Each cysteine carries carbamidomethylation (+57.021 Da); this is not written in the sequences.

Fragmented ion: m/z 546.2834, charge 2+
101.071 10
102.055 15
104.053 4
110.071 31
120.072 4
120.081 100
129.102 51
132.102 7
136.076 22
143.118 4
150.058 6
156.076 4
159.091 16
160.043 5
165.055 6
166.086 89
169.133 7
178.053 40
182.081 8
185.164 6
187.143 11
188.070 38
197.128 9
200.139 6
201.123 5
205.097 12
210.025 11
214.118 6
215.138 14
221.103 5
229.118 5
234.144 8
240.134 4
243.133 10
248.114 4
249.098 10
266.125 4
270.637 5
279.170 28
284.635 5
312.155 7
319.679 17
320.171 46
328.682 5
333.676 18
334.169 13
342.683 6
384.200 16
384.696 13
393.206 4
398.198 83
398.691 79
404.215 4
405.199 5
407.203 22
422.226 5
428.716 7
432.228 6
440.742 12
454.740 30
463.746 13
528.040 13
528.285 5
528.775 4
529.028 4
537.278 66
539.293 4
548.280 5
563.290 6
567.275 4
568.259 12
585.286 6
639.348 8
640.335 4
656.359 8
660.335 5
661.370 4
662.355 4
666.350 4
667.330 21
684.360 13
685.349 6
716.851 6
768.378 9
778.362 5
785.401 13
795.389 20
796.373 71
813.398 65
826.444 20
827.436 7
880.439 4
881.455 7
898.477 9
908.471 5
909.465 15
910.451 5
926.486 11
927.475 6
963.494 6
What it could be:
  QHRYVELF (99%)
Modifications: none; Chemical formula: C51H74N14O13; Theoretical neutral mass: 1090.5560 Da; Mass error: -3.4 ppm; Intensity explained: 68%; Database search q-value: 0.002; Observed mass: 1090.552 Da; Order taken from the database: none
Peak annotations:
imm F	120.08
y1	166.09
b6-H2O^2	398.20
b6-NH3^2	398.69
b6-NH3	796.37
prec-H2O^2	537.28
b6	813.40
int RY	320.17
imm H	110.07
b7-H2O^2	454.74
y2	279.17
b6^2	407.20
imm Y	136.08
b5-NH3	667.33
b6-H2O	795.39
y6	826.44
b5-H2O^2	333.68
imm E	102.06
b7-NH3	909.47
int EL-CO	215.14
b5-NH3^2	334.17
b7^2	463.75
a6	785.40
b5	684.36
b4-NH3	568.26
b7	926.49
int EL	243.13
a1	101.07
b2-NH3	249.10
a5	656.36
y7	963.49
b4	585.29
b5^2	342.68
int RYVE	548.28
b7-H2O	908.47
b3-NH3	405.20
b4-NH3^2	284.64
b3	422.23
int VE	229.12
int VE-CO	201.12
b2-H2O	248.11
b5-H2O	666.35
b3-H2O	404.22
b2	266.13
b4-H2O	567.28

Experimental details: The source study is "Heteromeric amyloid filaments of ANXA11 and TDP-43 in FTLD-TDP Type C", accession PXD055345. The sample was obtained from Homo sapiens. The sample was digested using chymotrypsin. Spectra were recorded on Q Exactive Plus using HCD fragmentation.